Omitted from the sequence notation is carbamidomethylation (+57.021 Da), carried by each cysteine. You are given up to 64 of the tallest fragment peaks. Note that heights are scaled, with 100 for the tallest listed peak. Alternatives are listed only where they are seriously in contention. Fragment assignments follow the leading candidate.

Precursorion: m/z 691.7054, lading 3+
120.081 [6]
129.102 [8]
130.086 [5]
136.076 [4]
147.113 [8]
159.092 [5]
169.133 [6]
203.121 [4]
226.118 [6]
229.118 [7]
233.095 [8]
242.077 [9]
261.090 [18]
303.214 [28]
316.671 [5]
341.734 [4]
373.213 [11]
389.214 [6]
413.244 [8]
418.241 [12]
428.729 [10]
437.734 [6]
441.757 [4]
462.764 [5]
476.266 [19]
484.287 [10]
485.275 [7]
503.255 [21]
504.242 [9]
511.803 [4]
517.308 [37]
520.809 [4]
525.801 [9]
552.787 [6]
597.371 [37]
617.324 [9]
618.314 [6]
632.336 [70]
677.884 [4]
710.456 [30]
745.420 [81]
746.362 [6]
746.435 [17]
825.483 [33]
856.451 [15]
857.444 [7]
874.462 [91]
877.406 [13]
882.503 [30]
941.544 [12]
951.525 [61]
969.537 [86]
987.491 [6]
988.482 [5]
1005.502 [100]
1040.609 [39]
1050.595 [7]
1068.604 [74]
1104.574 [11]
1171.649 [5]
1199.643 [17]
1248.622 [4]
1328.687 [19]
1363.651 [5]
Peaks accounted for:
b2-NH3++	120.081
y1-H2O	129.102
y1-NH3	130.086
y1	147.113
VE internal	229.118
ME-CO internal	233.095
ME internal	261.090
y2	303.214
y5++	316.671
y6++	373.213
b7++	413.244
y3	418.241
y7-H2O++	428.729
y7++	437.734
b8++	441.757
b9-H2O++	476.266
b4	484.287
b9++	485.275
y8++	503.255
y4	517.308
b10-H2O++	525.801
y9++	552.787
b5	597.371
y5	632.336
b6	710.456
y6	745.420
b7	825.483
y7-H2O	856.451
y7	874.462
b8	882.503
a9	941.544
b9-H2O	951.525
b9	969.537
y8-H2O	987.491
y8-NH3	988.482
y8	1005.502
a10	1040.609
b10-H2O	1050.595
b10	1068.604
y9	1104.574
a11	1171.649
b11	1199.643
y11	1248.622
b12	1328.687
y12	1363.651
Hits:
1) VRVELLDGSVMELDVDRK [confident]
Modifications: none; Chemical formula: C88H153N25O30S; Monoisotopic mass: 2072.0936 Da; Error: +0.4 ppm; Intensity explained: 89%; Cleavages seen: 14 of 17; Source protein: Protein 4.1 homolog isoform X1 (LOC113494423, A0A7E5VJS5); Position in protein: 33-50; Protein's organism: Trichoplusia ni

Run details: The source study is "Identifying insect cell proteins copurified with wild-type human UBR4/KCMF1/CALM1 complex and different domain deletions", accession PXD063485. The sample was obtained from Trichoplusia ni. Complexes overexpressed in High Five cells, purified by HisTrap and size-exclusion chromatography; in-solution urea denaturation, DTT/IAA, digestion with trypsin, LysC or AspN (semi-specific N-terminal search); Orbitrap Exploris 480. Sample conditions: strain: High Five cells; material: purified recombinant human UBR4/KCMF1/CALM1 complex with copurified insect proteins; extract: HisTrap affinity and size-exclusion purification. Digest: trypsin. The instrument was Orbitrap Exploris 480, and the fragmentation method was HCD.